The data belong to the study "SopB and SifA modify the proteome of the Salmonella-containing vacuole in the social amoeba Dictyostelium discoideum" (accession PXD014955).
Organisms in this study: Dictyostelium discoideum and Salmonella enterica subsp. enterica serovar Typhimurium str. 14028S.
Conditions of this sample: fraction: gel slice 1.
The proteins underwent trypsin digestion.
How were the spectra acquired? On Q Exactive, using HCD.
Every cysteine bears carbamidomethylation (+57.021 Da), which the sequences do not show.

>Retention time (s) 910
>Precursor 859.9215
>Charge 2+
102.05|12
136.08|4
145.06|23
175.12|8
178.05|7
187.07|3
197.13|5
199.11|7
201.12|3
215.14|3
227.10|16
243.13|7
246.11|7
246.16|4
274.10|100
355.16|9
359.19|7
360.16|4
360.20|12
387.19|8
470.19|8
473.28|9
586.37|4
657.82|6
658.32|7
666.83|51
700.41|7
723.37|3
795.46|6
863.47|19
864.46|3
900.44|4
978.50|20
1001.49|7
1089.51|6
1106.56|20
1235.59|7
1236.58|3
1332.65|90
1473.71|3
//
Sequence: SGEIPEQDYNLLNAR
ID confidence: confident
PTMs: none
Elemental formula: C73H115N21O27
Backbone bonds with an ion: 13 of 14
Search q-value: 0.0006
Source protein: Talin-A (talA, P0CE95)
Location: 687-701
Taxon: Dictyostelium discoideum
Measured neutral mass: 1717.828 Da
Interpreted peaks:
mz,ion
175.12,y1
246.16,y2
360.20,y3
473.28,y4
586.37,y5
700.41,y6
863.47,y7
978.50,y8
1106.56,y9
1235.59,y10
1332.65,y11
666.83,y11++
723.37,y12++
145.06,b2
274.10,b3
387.19,b4
657.82,y11-H2O++
658.32,y11-NH3++
246.11,a3
359.19,a4
187.07,int. GE
199.11,int. PE-CO
215.14,int. EI-CO
227.10,int. PE
243.13,int. EI
355.16,int. PEQ
470.19,int. PEQD
102.05,E immonium
136.08,Y immonium